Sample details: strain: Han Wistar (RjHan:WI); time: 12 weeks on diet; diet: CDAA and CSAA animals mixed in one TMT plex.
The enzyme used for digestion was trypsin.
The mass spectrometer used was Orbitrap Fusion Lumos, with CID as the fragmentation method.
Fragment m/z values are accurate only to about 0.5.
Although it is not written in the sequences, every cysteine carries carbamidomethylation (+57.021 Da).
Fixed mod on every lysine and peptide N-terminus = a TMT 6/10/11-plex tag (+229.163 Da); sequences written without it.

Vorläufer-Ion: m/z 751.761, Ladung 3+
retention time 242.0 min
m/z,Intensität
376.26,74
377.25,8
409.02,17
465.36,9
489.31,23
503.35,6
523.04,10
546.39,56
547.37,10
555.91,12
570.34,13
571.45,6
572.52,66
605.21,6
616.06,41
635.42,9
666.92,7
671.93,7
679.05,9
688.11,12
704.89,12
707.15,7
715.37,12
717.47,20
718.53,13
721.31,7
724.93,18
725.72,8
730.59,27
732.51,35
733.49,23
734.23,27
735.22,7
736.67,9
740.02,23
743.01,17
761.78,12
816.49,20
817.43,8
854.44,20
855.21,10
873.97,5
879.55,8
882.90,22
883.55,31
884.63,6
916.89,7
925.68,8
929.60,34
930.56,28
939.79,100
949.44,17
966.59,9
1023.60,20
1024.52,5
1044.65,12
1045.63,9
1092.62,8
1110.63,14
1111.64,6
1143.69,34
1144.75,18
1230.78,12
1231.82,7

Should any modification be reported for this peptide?
Yes. Mods: oxidation on M12.

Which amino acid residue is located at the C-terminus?
Lysine, i.e. K.

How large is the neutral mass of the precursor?
First m/z − 1.00728, then × 3: 2252.261 Da.

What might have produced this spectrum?
NILFVIDVSGSM(ox)WGIK, probability 99%

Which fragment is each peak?
y1 at 376.26, y2 at 489.31, y3 at 546.39, y4 at 732.51, y5 at 879.55, y6 at 966.59, y7 at 1023.60, y8 at 1110.63, y8 2+ at 555.91, y9 2+ at 605.21, b3 at 570.34, b4 at 717.47, b5 at 816.49, b6 at 929.60, b7 at 1044.65, b8 at 1143.69, b8 2+ at 572.52, b9 at 1230.78, b9 2+ at 616.06, b11 2+ at 688.11, b13 2+ at 854.44, b14 2+ at 882.90, b15 2+ at 939.79, b10-H2O 2+ at 635.42, b11-H2O 2+ at 679.05, b14-H2O 2+ at 873.97, y1 13C at 377.25, y3 13C at 547.37, b3 13C at 571.45, b5 13C at 817.43, y7 13C at 1024.52, b7 13C at 1045.63, y8 13C at 1111.64, b8 13C at 1144.75, b9 13C at 1231.82